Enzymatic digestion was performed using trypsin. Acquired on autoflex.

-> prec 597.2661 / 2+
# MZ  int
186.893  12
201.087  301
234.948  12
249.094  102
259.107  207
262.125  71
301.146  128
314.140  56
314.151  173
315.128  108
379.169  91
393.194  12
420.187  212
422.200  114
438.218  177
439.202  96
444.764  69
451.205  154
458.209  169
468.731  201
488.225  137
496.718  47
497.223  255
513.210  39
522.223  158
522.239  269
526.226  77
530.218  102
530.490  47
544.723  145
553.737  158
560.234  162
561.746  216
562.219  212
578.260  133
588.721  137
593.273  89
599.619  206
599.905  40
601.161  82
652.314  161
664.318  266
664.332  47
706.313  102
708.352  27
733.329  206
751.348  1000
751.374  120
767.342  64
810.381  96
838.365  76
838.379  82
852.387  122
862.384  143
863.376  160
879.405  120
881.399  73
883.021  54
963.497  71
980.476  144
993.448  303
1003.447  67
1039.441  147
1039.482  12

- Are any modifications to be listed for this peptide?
  Negative.

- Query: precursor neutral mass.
  It is 1192.518 Da, since (m/z − 1.00728) × 2 gives that value.

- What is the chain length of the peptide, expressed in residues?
  Length: 13 residues.

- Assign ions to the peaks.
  {"y3": 314.151, "y4": 451.205, "y5": 522.239, "y6": 593.273, "y7": 664.318, "y8": 751.348, "y9": 879.405, "y11": 993.448, "y11++": 497.223, "y12++": 561.746, "b2": 201.087, "b4": 315.128, "b6": 530.218, "y8-H2O": 733.329, "y11-H2O++": 488.225, "b10-H2O": 862.384, "b10-NH3": 863.376}

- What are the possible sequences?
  {"AEGGQSAAAHSAH": "99%"}

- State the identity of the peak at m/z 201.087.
  For m/z 201.087, the assignment is b2: the first 2 residues (AE), charge 1+.